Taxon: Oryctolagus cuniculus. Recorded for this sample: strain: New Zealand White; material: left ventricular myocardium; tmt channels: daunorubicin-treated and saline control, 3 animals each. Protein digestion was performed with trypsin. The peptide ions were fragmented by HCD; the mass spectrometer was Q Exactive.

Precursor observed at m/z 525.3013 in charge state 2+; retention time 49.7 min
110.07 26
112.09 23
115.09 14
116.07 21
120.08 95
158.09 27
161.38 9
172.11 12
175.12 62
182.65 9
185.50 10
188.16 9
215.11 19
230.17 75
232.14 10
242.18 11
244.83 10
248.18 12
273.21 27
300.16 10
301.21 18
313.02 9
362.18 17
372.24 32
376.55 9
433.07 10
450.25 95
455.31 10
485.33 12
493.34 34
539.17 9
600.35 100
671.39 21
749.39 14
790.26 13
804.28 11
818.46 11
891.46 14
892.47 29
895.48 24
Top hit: [TMT6plex]-AALDAFGR
P(correct): 99%
Modifications: a TMT 6/10/11-plex tag on the N-terminus
Molecular formula: C44[13C]4H77N12[15N]O13
Calculated mass: 1048.5868 Da
Precursor mass error: +1.2 ppm
Matched intensity: 68%
Backbone bonds with an ion: 7 of 7
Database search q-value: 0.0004
Protein match: Peroxisomal multifunctional enzyme type 2 (HSD17B4, G1T060)
Position in protein: 85-92
Precursor neutral mass: 1048.588 Da
Order not fixed by the main ion series: none
Identified fragments:
112.09,R-NH3 immonium
120.08,F immonium
158.09,y1-NH3
175.12,y1
215.11,y2-NH3
230.17,cleaved tag
232.14,y2
273.21,a1
300.16,int(ALD)
301.21,b1
362.18,y3-NH3
372.24,b2
450.25,y4
485.33,b3
600.35,b4
671.39,b5
749.39,y7
818.46,b6